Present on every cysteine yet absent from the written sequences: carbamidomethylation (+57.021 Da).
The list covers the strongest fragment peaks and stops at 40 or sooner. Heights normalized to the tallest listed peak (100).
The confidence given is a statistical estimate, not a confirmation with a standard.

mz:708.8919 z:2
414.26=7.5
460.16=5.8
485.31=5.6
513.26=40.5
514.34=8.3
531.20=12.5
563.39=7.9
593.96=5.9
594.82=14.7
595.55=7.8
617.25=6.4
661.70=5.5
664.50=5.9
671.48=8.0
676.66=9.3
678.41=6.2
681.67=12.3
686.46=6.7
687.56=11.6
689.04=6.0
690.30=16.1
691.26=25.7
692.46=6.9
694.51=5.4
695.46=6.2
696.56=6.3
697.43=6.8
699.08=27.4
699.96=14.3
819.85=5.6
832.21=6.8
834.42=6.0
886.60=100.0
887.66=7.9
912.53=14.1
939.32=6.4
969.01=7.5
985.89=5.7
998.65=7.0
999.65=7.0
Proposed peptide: ETSNVPIIMLTAK
Confidence: good, 90%
Mods: none | Chemical formula: C62H109N15O20S | Calculated mass: 1415.7694 Da | Precursor error: -0.1 ppm | Matched intensity: 38% | Bonds covered: 4 of 12 | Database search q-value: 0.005
Interpreted peaks:
414.26=7.5 ?
460.16=5.8 ?
485.31=5.6 ?
513.26=40.5 b5-H2O
514.34=8.3 ?
531.20=12.5 b5
563.39=7.9 y5
593.96=5.9 y11++
594.82=14.7 ?
595.55=7.8 ?
617.25=6.4 ?
661.70=5.5 ?
664.50=5.9 ?
671.48=8.0 ?
676.66=9.3 y6
678.41=6.2 ?
681.67=12.3 ?
686.46=6.7 ?
687.56=11.6 ?
689.04=6.0 ?
690.30=16.1 ?
691.26=25.7 ?
692.46=6.9 ?
694.51=5.4 ?
695.46=6.2 ?
696.56=6.3 ?
697.43=6.8 ?
699.08=27.4 ?
699.96=14.3 ?
819.85=5.6 ?
832.21=6.8 ?
834.42=6.0 ?
886.60=100.0 y8
887.66=7.9 y8 13C
912.53=14.1 ?
939.32=6.4 ?
969.01=7.5 ?
985.89=5.7 ?
998.65=7.0 ?
999.65=7.0 ?

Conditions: Proteolysis: trypsin. Low-resolution MS/MS; allow 0.5 m/z on fragment masses.